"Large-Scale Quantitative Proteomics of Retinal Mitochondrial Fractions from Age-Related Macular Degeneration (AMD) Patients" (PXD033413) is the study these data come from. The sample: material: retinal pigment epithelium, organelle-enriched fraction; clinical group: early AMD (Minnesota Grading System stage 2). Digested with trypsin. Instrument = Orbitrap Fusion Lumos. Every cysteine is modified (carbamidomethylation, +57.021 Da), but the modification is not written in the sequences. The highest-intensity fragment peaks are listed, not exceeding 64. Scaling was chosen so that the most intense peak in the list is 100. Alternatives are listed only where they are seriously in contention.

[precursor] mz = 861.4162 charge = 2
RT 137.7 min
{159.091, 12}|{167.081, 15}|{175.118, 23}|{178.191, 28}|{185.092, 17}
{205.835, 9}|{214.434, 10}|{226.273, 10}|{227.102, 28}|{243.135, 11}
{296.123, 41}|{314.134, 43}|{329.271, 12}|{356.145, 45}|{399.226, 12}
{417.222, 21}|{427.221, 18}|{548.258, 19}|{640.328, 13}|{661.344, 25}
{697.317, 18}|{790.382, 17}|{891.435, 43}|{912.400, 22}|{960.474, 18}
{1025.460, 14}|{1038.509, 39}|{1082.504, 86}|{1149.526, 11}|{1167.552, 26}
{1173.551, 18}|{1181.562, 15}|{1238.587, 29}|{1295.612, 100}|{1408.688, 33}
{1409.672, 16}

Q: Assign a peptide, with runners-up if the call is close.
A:
1) PSELGGVGLCNTQYAR	0.99

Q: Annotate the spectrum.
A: {"167.081": "b2-H2O", "175.118": "y1", "185.092": "b2", "243.135": "internal EL", "296.123": "b3-H2O", "314.134": "b3", "427.221": "b4", "640.328": "b7", "912.400": "y7", "1082.504": "y9", "1167.552": "b12-H2O", "1181.562": "y10", "1238.587": "y11", "1295.612": "y12", "1408.688": "y13"}

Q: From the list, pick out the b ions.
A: b2, b3, b4 and b7.

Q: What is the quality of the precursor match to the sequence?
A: Expected m/z 861.4174; deviation -1.4 ppm.

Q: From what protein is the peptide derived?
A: Very long-chain specific acyl-CoA dehydrogenase, mitochondrial (ACADVL, P49748), residues 147 to 162.

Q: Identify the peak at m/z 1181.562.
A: The signal at m/z 1181.562 is annotated y10: the last 10 residues (VGLCNTQYAR), charge 1+.